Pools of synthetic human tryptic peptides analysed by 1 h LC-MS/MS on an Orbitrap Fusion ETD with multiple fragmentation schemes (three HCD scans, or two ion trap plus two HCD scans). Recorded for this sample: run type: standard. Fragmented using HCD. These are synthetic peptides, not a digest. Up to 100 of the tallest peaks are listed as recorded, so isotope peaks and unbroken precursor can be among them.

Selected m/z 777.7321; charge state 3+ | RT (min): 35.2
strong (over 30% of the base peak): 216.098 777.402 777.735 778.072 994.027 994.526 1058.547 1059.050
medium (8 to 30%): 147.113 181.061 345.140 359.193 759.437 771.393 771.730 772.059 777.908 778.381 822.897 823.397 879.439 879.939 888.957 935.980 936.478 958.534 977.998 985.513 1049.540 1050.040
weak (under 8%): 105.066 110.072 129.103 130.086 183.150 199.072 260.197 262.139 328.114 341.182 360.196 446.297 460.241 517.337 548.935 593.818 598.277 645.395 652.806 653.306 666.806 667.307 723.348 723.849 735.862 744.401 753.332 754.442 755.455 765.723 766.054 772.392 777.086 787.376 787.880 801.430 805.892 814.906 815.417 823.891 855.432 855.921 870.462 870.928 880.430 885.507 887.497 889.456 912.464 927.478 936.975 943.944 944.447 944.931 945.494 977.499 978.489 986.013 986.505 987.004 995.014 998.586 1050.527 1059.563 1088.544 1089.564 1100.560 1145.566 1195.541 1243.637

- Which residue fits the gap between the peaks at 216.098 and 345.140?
  Measured gap 129.042 versus residue mass 129.043: a match to glutamate (E).

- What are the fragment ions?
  [(147.113, "y1 +K"), (260.197, "y2 +L"), (446.297, "y4 +SV"), (517.337, "y5 +A"), (645.395, "y6 +Q"), (759.437, "y7 +N"), (887.497, "y8 +Q"), (958.534, "y9 +A"), (1089.564, "y10 +M"), (593.818, "y11²⁺ +P"), (1243.637, "y12 +G"), (815.417, "y15²⁺ +RTE"), (888.957, "y16²⁺ +F"), (945.494, "y17²⁺ +I"), (994.027, "y18²⁺ +P"), (1058.547, "y19²⁺ +E"), (216.098, "b2 +SQ"), (345.140, "b3 +E"), (1088.544, "b9"), (1145.566, "b10 +G"), (129.103, "y1-H2O"), (130.086, "y1-NH3"), (870.462, "y8-NH3"), (985.513, "y18-NH3²⁺"), (1049.540, "y19-H2O²⁺"), (199.072, "b2-NH3"), (328.114, "b3-NH3"), (771.730, "precursor-H2O³⁺"), (777.735, "precursor³⁺"), (744.401, "internal PIFRTE"), (772.059, "precursor-H2O³⁺ iso1"), (772.392, "precursor-H2O³⁺ iso2"), (778.072, "precursor³⁺ iso1"), (889.456, "y16²⁺ iso1"), (986.013, "y18-NH3²⁺ iso1"), (994.526, "y18²⁺ iso1"), (1050.040, "y19-H2O²⁺ iso1"), (1059.050, "y19²⁺ iso1")]

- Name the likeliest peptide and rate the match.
  SQEPIFRTEGPMAQNQASVLK
Estimated confidence: 99%
Runners-up: none close

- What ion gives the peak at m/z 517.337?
  m/z 517.337 is labelled y5, which refers to the last 5 residues (ASVLK), charge 1+.

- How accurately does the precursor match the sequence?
  Expected m/z 777.7302; deviation +2.4 ppm.

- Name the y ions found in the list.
  y1, y2, y4, y5, y6, y7, y8, y9, y10, y11, y12, y15, y16, y17, y18 and y19.

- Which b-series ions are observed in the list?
  b2, b3, b9 and b10.